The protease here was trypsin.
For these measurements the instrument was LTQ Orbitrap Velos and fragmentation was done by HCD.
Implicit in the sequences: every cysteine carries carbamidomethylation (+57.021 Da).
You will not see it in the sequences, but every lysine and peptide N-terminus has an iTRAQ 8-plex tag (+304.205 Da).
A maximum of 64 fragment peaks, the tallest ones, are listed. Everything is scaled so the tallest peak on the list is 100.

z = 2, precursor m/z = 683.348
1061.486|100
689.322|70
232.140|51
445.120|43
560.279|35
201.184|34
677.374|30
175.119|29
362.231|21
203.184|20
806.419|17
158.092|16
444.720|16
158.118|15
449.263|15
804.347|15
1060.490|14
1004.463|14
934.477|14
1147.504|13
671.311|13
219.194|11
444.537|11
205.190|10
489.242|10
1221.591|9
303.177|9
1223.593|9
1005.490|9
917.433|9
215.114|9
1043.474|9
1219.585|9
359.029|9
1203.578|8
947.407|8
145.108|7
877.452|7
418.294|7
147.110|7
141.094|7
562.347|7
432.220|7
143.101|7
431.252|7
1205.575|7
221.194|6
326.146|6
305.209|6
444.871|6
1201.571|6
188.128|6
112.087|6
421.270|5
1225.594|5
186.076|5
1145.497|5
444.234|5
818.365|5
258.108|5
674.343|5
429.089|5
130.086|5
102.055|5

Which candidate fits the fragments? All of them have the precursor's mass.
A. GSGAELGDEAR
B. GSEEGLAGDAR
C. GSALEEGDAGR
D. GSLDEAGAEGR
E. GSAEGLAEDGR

It's D: GSLDEAGAEGR.

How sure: confident
Marked peaks:
  102.06 imm. E
  112.09 imm. R-NH3
  158.09 y1-NH3
  175.12 y1
  215.11 y2-NH3
  232.14 y2
  258.11 int EAG
  305.21 cleaved tag
  362.23 b1
  421.27 a2
  431.25 b2-H2O
  432.22 y4
  449.26 b2
  489.24 y5
  560.28 y6
  562.35 b3
  671.31 y7-H2O
  674.34 precursor-H2O²⁺
  677.37 b4
  689.32 y7
  804.35 y8
  806.42 b5
  877.45 b6
  917.43 y9
  934.48 b7
  1004.46 y10